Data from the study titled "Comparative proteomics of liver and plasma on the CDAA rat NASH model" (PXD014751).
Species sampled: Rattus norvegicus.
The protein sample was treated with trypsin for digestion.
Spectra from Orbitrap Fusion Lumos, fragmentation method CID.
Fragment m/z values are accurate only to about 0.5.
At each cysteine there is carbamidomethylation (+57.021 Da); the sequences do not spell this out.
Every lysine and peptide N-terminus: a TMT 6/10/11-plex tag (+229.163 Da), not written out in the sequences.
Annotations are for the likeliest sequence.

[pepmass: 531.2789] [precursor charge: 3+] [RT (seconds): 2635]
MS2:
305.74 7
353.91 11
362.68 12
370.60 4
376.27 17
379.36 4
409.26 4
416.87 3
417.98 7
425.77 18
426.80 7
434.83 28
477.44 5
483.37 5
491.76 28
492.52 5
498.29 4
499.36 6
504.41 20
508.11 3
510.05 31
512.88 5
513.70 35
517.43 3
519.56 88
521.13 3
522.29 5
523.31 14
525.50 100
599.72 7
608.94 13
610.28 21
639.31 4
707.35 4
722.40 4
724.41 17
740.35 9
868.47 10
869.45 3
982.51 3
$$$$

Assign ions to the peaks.
- 525.50: prec-H2O³⁺
- 434.83: b7²⁺
- 491.76: b8²⁺
- 610.28: y3
- 425.77: b7-H2O²⁺
- 724.41: y4
- 376.27: y1
- 523.31: y2
- 608.94: b10²⁺
- 362.68: y4²⁺
- 868.47: b7
- 740.35: b6
- 305.74: y3²⁺
- 477.44: y6²⁺
- 370.60: b6²⁺
- 722.40: b6-H2O
- 707.35: y4-NH3
- 639.31: b5
- 869.45: b7 13C
- 982.51: b8

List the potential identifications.
1. HAGGSTQNSM(ox)K (confidence 99%)

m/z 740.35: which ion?
m/z 740.35, ion b6, the first 6 residues (HAGGST), charge 1+.

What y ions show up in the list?
y1, y2, y3, y4 and y6.

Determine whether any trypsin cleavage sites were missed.
No site was missed.